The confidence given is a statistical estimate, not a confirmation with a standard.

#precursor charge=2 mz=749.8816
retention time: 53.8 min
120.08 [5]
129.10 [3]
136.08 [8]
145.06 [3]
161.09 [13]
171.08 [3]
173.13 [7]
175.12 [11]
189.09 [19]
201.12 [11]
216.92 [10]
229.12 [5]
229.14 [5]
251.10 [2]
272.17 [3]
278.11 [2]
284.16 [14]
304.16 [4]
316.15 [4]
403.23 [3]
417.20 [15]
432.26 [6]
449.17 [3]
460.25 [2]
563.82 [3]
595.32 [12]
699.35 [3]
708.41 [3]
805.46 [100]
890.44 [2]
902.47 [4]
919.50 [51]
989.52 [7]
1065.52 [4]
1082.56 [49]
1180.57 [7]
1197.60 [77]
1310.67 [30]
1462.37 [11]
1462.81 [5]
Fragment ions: 175.12 y_1; 304.16 y_2; 432.26 y_3; 595.32 y_4; 708.41 y_5; 805.46 y_6; 403.23 y_6(2+); 919.50 y_7; 460.25 y_7(2+); 1082.56 y_8; 1197.60 y_9; 1310.67 y_10; 699.35 y_11(2+); 189.09 b_2; 417.20 b_4; 902.47 y_7-NH3; 1065.52 y_8-NH3; 1180.57 y_9-NH3; 171.08 b_2-H2O; 284.16 b_3-H2O; 161.09 a_2; 173.13 SI-CO internal; 201.12 SI internal; 229.12 ID internal; 316.15 SID internal; 136.08 immonium Y
Interpretation: TSIDYNPLYKER - near certain
Modifications: none
Chemical formula: C67H103N17O22
Bonds covered: 11 of 11
Protein's organism: Homo sapiens
Observed mass: 1497.749 Da
Order not shown by the fragments: none

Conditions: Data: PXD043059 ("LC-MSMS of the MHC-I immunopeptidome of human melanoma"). Sample origin: Homo sapiens. Sample conditions: extract: MHC class I immunoprecipitated peptides. Was there a digestion step? No, the peptides were measured without protease treatment. The instrument used was orbitrap.